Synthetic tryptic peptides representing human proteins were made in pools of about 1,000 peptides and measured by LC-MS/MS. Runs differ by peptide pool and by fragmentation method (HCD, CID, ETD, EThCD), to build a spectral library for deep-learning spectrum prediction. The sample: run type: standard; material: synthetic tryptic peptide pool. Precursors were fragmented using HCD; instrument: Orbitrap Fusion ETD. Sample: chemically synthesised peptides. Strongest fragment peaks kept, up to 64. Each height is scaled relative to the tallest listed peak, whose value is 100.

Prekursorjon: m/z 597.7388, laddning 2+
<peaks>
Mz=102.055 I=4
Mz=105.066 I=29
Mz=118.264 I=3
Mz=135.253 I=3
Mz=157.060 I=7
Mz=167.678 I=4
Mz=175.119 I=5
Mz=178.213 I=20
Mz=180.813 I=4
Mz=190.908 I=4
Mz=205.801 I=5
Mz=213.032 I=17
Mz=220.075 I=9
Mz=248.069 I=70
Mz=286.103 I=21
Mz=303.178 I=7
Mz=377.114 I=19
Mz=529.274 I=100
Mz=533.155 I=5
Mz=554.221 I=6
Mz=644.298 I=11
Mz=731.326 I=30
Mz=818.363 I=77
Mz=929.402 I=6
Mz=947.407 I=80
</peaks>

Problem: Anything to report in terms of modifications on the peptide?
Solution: Yes, report carbamidomethylation on C2.

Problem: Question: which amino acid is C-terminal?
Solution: R (arginine).

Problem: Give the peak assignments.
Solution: y1 +R 175.119; y2 +Q 303.178; y4 +PE 529.274; y5 +D 644.298; y6 +S 731.326; y7 +S 818.363; y8 +E 947.407; y9^2+ +C(cam) 554.221; b2 +SC(cam) 248.069; b3 +E 377.114; y8-H2O 929.402; a2 220.075; imm. E 102.055

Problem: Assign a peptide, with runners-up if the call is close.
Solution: SC(cam)ESSDPEQR (0.99)